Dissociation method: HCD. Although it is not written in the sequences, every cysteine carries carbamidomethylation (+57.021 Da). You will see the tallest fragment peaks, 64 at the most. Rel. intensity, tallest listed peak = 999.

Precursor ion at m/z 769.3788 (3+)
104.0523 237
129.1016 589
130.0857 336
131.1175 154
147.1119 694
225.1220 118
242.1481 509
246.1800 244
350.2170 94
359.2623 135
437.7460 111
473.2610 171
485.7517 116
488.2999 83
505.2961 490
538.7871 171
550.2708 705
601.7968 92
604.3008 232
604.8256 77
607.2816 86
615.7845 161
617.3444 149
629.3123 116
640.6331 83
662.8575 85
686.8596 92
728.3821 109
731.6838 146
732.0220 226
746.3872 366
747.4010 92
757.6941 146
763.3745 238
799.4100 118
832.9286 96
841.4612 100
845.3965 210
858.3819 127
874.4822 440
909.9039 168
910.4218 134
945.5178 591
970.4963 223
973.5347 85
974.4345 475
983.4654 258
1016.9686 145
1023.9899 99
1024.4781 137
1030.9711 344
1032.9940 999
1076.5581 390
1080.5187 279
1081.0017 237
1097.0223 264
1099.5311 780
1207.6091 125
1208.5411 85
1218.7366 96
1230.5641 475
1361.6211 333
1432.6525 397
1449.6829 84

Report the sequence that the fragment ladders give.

A neutral mass of 2305.115 Da follows from the precursor at m/z 769.3788 with charge 3+.

With water plus a proton (19.018) as the starting point, the y ladder from the C-terminus reads:
y1 147.1119: +128.0941 = K
y2 246.1800: +99.0681 = V
y3 359.2623: +113.0823 = L/I
y4 488.2999: +129.0376 = E
y5 617.3444: +129.0445 = E
y6 746.3872: +129.0428 = E
y7 874.4822: +128.0950 = K
y8 945.5178: +71.0356 = A
y9 1076.5581: +131.0403 = M
y10 1207.6091: +131.0510 = M
Going from the last y ion to the whole peptide (MH+): 1098.51 = a gap, not read here

The b ions, taken from the N-terminus, build up from a proton (1.007):
b2 242.1481: +241.1408 = a gap that may be L/I + Q (this step gives no order)
b? 841.4612: +599.3131 = a gap, not read here
b? 970.4963: +129.0351 = E
b? 1099.5311: +129.0348 = E
b? 1230.5641: +131.0330 = M
b? 1361.6211: +131.0570 = M
b? 1432.6525: +71.0314 = A

Partial sequence: [gap 241.1408][gap 599.3131]EEMMAKEEELVK. L stands for leucine or isoleucine, which have the same mass.

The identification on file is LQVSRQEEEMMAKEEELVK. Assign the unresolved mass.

LQ weighs 241.143, for the gap of 241.1408.
VSRQE weighs 599.303, for the gap of 599.3131.
Whole peptide: calculated 2305.129 Da, measured 2305.115.

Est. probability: 0.99
Peak identities:
mz,ion
147.1119,y1
246.1800,y2
359.2623,y3
488.2999,y4
617.3444,y5
746.3872,y6
874.4822,y7
437.7460,y7^2
945.5178,y8
473.2610,y8^2
1076.5581,y9
538.7871,y9^2
1207.6091,y10
604.3008,y10^2
983.4654,y16^2
1032.9940,y17^2
1097.0223,y18^2
731.6838,y18^3
242.1481,b2
841.4612,b7
970.4963,b8
485.7517,b8^2
1099.5311,b9
550.2708,b9^2
1230.5641,b10
615.7845,b10^2
1361.6211,b11
1432.6525,b12
845.3965,b14^2
909.9039,b15^2
974.4345,b16^2
1030.9711,b17^2
1080.5187,b18^2
129.1016,y1-18
130.0857,y1-17
728.3821,y6-18
1023.9899,y17-18^2
1024.4781,y17-17^2
225.1220,b2-17
607.2816,b10-17^2
763.3745,precursor-18^3
104.0523,immonium M
732.0220,y18^3+i